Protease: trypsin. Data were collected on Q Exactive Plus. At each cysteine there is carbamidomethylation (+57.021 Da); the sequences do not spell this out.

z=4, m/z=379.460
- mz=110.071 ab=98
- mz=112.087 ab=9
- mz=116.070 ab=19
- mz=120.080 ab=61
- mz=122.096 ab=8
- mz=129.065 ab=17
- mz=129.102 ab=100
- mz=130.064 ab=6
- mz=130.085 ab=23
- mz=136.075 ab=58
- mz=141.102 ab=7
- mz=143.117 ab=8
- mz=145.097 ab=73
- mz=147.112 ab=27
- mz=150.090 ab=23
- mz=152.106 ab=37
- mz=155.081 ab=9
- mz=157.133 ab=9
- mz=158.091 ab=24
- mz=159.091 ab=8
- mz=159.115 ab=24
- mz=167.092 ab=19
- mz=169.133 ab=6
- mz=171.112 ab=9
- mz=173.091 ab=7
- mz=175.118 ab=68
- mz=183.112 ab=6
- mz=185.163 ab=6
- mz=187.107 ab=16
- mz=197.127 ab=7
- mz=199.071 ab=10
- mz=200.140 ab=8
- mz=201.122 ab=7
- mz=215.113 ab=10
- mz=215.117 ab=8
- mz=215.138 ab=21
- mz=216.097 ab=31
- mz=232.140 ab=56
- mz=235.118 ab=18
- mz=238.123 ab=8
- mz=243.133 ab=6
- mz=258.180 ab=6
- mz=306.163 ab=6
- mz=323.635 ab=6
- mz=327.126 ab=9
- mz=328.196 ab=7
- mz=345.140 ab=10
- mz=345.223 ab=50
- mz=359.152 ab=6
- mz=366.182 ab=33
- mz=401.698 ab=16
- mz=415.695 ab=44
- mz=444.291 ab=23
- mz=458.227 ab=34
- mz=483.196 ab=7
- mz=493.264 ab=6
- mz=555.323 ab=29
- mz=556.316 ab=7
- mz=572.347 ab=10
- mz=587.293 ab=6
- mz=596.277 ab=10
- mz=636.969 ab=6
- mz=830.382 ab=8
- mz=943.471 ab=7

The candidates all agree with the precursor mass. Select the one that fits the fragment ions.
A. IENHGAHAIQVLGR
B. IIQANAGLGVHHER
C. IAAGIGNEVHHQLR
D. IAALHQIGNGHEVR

(A)

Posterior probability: 0.99
Explained peaks:
* 175.118 = y1 +R
* 232.140 = y2 +G
* 345.223 = y3 +L
* 444.291 = y4 +V
* 572.347 = y5 +Q
* 243.133 = b2 +IE
* 830.382 = b8
* 415.695 = b8++
* 943.471 = b9 +I
* 158.091 = y1-NH3
* 215.113 = y2-NH3
* 328.196 = y3-NH3
* 555.323 = y5-NH3
* 215.138 = a2
* 110.071 = Imm-H
* 112.087 = Imm-R-NH3